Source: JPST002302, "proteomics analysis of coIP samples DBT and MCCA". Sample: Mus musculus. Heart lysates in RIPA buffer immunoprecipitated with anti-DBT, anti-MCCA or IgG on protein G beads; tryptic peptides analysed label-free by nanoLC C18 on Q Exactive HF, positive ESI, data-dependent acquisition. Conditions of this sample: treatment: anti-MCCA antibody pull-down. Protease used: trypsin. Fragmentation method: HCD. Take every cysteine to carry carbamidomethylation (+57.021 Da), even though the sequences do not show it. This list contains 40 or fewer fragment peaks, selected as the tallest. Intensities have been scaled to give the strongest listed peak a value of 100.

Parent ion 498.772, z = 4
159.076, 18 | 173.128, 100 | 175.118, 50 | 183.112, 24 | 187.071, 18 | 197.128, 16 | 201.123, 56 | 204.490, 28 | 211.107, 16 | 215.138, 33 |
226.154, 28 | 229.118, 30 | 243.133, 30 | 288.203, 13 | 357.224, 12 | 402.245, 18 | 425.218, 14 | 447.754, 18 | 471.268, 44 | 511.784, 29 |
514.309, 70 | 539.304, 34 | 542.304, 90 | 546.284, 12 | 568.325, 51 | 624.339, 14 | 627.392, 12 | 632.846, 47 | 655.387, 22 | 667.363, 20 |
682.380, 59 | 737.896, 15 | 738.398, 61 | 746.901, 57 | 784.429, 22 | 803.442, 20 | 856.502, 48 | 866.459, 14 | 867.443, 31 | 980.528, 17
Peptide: RTVNALEVELQ[Deamidated]AQHNLR
ID confidence: 0.80
Lower-ranked matches: RTVNALEVELQAQHNLR isolated at M+1, probability 0.15
The extra dalton could be deamidation or an isotope peak.
Neutral mass: 1991.059 Da
Peak annotations, assuming the first: [(175.118, "y1"), (288.203, "y2"), (402.245, "y3"), (539.304, "y4"), (667.363, "y5"), (738.398, "y6"), (867.443, "y7"), (980.528, "y8"), (357.224, "b3"), (471.268, "b4"), (542.304, "b5"), (655.387, "b6"), (784.429, "b7"), (546.284, "y9-H2O++"), (514.309, "a5"), (627.392, "a6")]